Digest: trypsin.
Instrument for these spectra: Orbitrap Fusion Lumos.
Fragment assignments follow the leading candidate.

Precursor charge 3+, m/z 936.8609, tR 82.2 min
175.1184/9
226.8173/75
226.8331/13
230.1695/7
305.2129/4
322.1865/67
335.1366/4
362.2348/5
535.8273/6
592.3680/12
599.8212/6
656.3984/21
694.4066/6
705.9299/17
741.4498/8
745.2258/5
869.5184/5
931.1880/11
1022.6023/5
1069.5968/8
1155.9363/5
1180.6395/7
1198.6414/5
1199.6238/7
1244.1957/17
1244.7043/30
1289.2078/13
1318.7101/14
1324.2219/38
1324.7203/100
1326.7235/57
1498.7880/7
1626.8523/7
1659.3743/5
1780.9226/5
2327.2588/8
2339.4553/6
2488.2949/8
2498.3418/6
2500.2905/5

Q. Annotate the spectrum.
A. y1+ = 175.1184, cleaved tag = 305.2129, y2+ = 322.1865, b1+ = 362.2348, b4++ = 535.8273, b5++ = 592.3680, y7++ = 599.8212, b6++ = 656.3984, b7++ = 705.9299, b8++ = 741.4498, y4+ = 869.5184, precursor-NH3+++ = 931.1880, y6+ = 1069.5968, y7+ = 1198.6414, b14++ = 1244.1957, b14++ M+1 = 1244.7043

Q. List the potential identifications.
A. [TMTpro]-GK[TMTpro]EFIQVAEEAEK[TMTpro]DFR
Chance of being right: 99%
Competing matches: none

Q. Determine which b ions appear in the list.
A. b1, b4, b5, b6, b7, b8 and b14.